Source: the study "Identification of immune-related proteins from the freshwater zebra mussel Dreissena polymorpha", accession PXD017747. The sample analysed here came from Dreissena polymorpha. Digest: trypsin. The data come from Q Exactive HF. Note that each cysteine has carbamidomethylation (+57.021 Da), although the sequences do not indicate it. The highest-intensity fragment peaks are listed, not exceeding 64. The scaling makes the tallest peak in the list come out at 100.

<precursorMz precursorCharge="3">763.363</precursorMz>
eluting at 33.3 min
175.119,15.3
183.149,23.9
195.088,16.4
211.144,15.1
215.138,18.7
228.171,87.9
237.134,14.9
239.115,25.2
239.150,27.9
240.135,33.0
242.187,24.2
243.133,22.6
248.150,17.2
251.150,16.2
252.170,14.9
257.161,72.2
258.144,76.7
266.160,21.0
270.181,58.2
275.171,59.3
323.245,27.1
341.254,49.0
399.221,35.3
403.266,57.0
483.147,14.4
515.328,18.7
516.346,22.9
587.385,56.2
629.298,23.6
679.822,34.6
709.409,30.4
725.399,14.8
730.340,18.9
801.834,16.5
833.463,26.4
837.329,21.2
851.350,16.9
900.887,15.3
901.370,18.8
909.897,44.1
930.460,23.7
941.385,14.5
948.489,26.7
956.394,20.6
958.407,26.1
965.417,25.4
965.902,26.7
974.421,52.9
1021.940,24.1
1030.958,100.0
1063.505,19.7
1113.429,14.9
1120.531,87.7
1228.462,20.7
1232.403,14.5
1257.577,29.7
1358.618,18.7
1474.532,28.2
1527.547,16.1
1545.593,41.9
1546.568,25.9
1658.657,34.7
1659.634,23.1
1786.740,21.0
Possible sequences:
  VKLESQ(+0.98)EDTHGDDMDALKQK (95%)
Modifications: deamidation on Q6
Formula: C94H154N26O38S
Calculated monoisotopic mass: 2287.0638 Da
Share of listed intensity explained: 65%
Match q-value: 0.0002
Source protein: Superoxide dismutase copper/zinc binding domain-containing protein (DPMN_117744, A0A9D4JL19)
Protein positions: 36-55
Protein's organism: Dreissena polymorpha
Neutral mass: 2287.067 Da
Explained peaks: internal-HG at 195.09; b2-17 at 211.14; internal-LE-28 at 215.14; b2 at 228.17; internal-TH at 239.12; internal-KL at 242.19; internal-LE at 243.13; y2-18 at 257.16; y2-17 at 258.14; y2 at 275.17; b3-18 at 323.25; b3 at 341.25; y3 at 403.27; y4 at 516.35; y5 at 587.39; y11(2+) at 629.30; y12(2+) at 679.82; y19(3+) at 730.34; y7 at 833.46; b15(2+) at 851.35; y16-18(2+) at 900.89; y16-17(2+) at 901.37; y16(2+) at 909.90; y8-18 at 930.46; y8 at 948.49; y17-18(2+) at 965.42; y17-17(2+) at 965.90; y17(2+) at 974.42; y18-18(2+) at 1021.94; y18(2+) at 1030.96; y9 at 1063.51; y10 at 1120.53; y11 at 1257.58; y12 at 1358.62